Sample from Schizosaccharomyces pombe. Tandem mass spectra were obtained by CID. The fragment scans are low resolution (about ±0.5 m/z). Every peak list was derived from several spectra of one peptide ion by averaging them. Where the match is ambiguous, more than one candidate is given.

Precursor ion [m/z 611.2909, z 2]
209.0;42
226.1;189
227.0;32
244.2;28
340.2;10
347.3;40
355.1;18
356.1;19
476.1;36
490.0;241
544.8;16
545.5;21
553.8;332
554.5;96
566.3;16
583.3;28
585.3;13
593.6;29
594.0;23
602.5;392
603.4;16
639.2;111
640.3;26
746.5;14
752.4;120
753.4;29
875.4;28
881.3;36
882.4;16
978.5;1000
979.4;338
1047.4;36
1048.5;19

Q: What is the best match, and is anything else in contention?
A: DKPELYEGDR 99%

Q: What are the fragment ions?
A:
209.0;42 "?"
226.1;189 "b(2)-H2O"
227.0;32 "?"
244.2;28 "b(2)"
340.2;10 "?"
347.3;40 "y(3)"
355.1;18 "?"
356.1;19 "?"
476.1;36 "y(4)"
490.0;241 "y(8)²⁺"
544.8;16 "?"
545.5;21 "?"
553.8;332 "y(9)²⁺"
554.5;96 "?"
566.3;16 "b(5)-NH3"
583.3;28 "b(5)"
585.3;13 "?"
593.6;29 "?"
594.0;23 "?"
602.5;392 "p-H2O²⁺"
603.4;16 "?"
639.2;111 "y(5)"
640.3;26 "y(5) M+1"
746.5;14 "?"
752.4;120 "y(6)"
753.4;29 "y(6) M+1"
875.4;28 "b(7)"
881.3;36 "y(7)"
882.4;16 "y(7) M+1"
978.5;1000 "y(8)"
979.4;338 "y(8) M+1"
1047.4;36 "b(9)"
1048.5;19 "b(9) M+1"

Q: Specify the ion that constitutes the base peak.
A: It is y(8) at m/z 978.5: the last 8 residues (PELYEGDR), charge 1+.

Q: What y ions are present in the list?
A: y3, y4, y5, y6, y7, y8 and y9.

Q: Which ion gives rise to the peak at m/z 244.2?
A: m/z 244.2 is assigned as b(2), that is, the first 2 residues (DK), charge 1+.